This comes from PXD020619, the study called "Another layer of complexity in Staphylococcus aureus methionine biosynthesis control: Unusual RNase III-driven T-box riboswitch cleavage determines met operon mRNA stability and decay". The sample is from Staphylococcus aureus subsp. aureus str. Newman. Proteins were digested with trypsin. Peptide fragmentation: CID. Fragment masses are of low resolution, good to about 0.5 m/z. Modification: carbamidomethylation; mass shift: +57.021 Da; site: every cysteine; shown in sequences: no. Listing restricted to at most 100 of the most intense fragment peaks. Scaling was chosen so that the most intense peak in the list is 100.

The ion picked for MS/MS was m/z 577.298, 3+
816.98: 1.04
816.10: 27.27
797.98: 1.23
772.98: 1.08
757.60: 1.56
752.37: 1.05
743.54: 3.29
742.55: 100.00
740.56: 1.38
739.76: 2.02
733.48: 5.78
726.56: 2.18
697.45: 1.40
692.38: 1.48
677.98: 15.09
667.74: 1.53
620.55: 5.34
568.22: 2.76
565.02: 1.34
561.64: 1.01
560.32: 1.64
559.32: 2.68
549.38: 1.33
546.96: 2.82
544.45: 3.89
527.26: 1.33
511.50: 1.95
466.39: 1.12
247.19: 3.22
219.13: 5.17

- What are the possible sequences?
  VFEDFATLDLISHGR(+10.01) (0.99)

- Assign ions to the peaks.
  a2 219.13
b2 247.19
y14+++ 544.45
y10++ 546.96
y11++ 620.55
y12++ 677.98
y13-H2O++ 733.48
y13++ 742.55
y14++ 816.10